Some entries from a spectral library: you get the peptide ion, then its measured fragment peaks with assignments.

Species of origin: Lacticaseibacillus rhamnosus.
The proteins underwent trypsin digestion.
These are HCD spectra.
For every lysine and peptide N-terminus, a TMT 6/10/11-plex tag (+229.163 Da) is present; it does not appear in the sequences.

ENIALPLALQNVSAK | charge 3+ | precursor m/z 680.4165
122.826/44
122.840/68
122.850/38
122.862/47
151.636/41
151.656/54
157.133/36
183.150/143 [internal LP-CO]
190.331/44
190.341/42
191.914/57
191.931/36
191.942/77
211.145/151 [internal LP]
228.891/123
230.170/105 [whole tag]
243.108/47 [internal QN]
250.686/49
250.703/56
282.182/269 [internal ALP]
329.192/55
376.276/195 [y1]
385.734/146
395.266/54 [internal IALP]
400.275/38
429.257/47 [y6-H2O²⁺]
434.261/159
447.312/203 [y2]
487.237/65
487.310/44
490.802/49
491.307/64
491.363/120
526.320/41
534.345/634 [y3]
558.346/48 [a3]
586.341/116 [b3]
633.413/223 [y4]
649.793/35
657.377/389 [b4]
730.430/48 [y5-NH3]
747.457/235 [y5]
761.184/52
761.272/53
767.537/38
767.755/161
770.461/1000 [b5]
851.680/37
858.490/69 [y6-NH3]
875.515/93 [y6]
886.476/36
980.601/132 [b7]
1049.021/41
1051.632/149 [b8]
1161.141/54
1164.721/60 [b9]
1202.710/63
1325.480/51
1353.419/49
1364.870/35
1416.159/35
1672.000/49
1673.347/35
2032.281/38
Probability: 99%